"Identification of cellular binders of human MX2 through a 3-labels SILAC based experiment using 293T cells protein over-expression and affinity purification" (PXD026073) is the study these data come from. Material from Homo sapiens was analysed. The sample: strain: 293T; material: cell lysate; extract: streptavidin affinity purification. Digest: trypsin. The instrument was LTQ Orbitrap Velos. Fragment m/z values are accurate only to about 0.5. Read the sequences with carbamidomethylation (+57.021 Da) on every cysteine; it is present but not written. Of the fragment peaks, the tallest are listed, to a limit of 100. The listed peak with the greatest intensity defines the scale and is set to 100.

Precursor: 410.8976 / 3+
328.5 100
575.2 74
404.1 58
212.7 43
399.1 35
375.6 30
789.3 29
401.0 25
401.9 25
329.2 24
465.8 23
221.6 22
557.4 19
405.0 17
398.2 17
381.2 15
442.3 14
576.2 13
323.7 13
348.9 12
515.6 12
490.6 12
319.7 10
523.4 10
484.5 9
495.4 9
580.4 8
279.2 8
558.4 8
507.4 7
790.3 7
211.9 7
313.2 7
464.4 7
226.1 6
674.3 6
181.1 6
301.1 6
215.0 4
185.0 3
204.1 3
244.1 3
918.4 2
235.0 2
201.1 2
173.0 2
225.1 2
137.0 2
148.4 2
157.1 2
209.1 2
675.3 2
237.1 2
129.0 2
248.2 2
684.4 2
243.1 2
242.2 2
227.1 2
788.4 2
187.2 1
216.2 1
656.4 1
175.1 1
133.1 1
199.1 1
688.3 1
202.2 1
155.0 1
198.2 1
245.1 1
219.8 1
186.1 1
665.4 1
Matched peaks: [(181.1, "y1 +R(+6)"), (313.2, "y2 +K(+4)"), (442.3, "y3 +E"), (557.4, "y4 +D"), (328.5, "y5(2+) +V"), (515.6, "y8(2+) +R(+6)PD"), (580.4, "y9(2+) +E"), (201.1, "b2 +AE"), (575.2, "b5 +R(+6)PD"), (674.3, "b6 +V"), (789.3, "b7 +D"), (918.4, "b8 +E"), (319.7, "y5-H2O(2+)"), (173.0, "a2"), (221.6, "y3(2+) or b4-H2O(2+)"), (279.2, "b5-H2O(2+) or y4(2+)"), (558.4, "y4 M+1"), (576.2, "b5 M+1"), (675.3, "b6 M+1"), (790.3, "b7 M+1")]
Possible sequences:
1) AER(+6)PDVDEK(+4)R(+6), probability 0.99
PTMs: a heavy SILAC label on R3, a SILAC label on K9 and a heavy SILAC label on R10
Chemical formula: C37[13C]12H79[2H]4N17O19
Mass error: +0.4 ppm
Protein: Cytoplasmic dynein 1 heavy chain 1 (DYNC1H1, Q14204)
Residues: 3719-3728
Species: Homo sapiens
Precursor neutral mass: 1229.671 Da
Order taken from the database: R3-D5